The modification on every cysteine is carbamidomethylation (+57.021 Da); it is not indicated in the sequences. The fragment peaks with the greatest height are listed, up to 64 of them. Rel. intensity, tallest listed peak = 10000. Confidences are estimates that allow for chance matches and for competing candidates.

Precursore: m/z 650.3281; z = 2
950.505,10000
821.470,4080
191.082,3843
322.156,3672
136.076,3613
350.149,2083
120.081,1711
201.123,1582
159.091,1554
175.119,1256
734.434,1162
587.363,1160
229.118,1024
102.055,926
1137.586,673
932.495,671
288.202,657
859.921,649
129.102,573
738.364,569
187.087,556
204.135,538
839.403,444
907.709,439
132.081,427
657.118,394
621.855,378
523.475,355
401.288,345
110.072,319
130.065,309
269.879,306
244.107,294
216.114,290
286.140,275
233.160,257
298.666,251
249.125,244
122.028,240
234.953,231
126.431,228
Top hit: YWESFWIIR, 0.99
PTMs: none; Chemical formula: C66H86N14O14; Monoisotopic mass: 1298.6448 Da; Precursor mass error: -2.4 ppm; Backbone bonds with an ion: 7 of 8; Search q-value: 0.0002; Protein's organism: Drosophila melanogaster; Measured neutral mass: 1298.642 Da; Order not fixed by the main ion series: Y1-W2
Matched peaks:
950.505,10000 y7
821.470,4080 y6
191.082,3843 none
322.156,3672 a2
136.076,3613 immonium Y
350.149,2083 b2
120.081,1711 immonium F
201.123,1582 none
159.091,1554 immonium W
175.119,1256 y1
734.434,1162 y5
587.363,1160 y4
229.118,1024 none
102.055,926 immonium E
1137.586,673 none
932.495,671 y7-H2O
288.202,657 y2
859.921,649 none
129.102,573 none
738.364,569 none
187.087,556 none
204.135,538 none
839.403,444 none
907.709,439 none
132.081,427 none
657.118,394 none
621.855,378 none
523.475,355 none
401.288,345 y3
110.072,319 none
130.065,309 none
269.879,306 none
244.107,294 none
216.114,290 none
286.140,275 none
233.160,257 none
298.666,251 none
249.125,244 none
122.028,240 none
234.953,231 none
126.431,228 none

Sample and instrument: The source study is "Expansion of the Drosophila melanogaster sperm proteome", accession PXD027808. Sample species: Drosophila melanogaster. Sample details: strain: w1118; material: sperm from seminal vesicles; time: 7 days old; medium: cornmeal medium. Protease: trypsin. Spectra were acquired on Q Exactive.